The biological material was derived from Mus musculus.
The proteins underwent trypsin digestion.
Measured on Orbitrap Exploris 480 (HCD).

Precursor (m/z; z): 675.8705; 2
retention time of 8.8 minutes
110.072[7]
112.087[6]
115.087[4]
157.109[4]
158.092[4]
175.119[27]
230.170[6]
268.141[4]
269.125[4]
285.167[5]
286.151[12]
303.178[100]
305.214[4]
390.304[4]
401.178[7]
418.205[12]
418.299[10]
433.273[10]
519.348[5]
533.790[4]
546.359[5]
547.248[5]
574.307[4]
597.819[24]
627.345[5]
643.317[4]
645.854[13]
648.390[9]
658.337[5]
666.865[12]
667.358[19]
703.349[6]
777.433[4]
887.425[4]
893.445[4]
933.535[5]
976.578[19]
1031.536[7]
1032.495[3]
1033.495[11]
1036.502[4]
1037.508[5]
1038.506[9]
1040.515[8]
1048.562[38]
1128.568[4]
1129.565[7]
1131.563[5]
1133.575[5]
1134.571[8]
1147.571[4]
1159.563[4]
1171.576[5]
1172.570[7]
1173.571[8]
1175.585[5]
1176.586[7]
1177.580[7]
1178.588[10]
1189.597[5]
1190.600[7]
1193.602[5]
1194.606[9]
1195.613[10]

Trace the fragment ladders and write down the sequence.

The precursor ion at m/z 675.8705 carries charge 2+, so its neutral mass is 1349.726 Da.

y fragments, read from the C-terminus, starting with one water and one proton (19.018):
y1 175.119: +156.101 = R
y2 303.178: +128.059 = Q
y3 418.205: +115.027 = D
y4 574.307: +156.102 = R
y5 703.349: +129.042 = E
Subtract the last y ion from the whole peptide (MH+): 647.38 = a gap, not read here

For the b series, read from the N-terminus and start from a proton (1.007):
b1 418.299: +417.292 = L/I with the terminal +304.21
b2 519.348: +101.049 = T
b3 648.390: +129.042 = E
b4 777.433: +129.043 = E
b5 933.535: +156.102 = R
b6 1048.562: +115.027 = D
Step from the last b ion to MH+ less water: 284.16 = a gap that could be Q + R

The matching peptide is (tmtpro)-LTEERDQR; 1349.722 Da is its calculated mass. Note that the steps do not separate L from I.

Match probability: 0.99
Fragment ions:
112.09 Imm-R-NH3
157.11 y1-H2O
158.09 y1-NH3
175.12 y1
285.17 y2-H2O
286.15 y2-NH3
303.18 y2
305.21 whole tag
390.30 a1
401.18 y3-NH3
418.21 y3
418.30 b1
519.35 b2
574.31 y4
648.39 b3
666.87 prec-H2O²⁺
667.36 prec-NH3²⁺
703.35 y5
777.43 b4
933.54 b5
1031.54 b6-NH3
1048.56 b6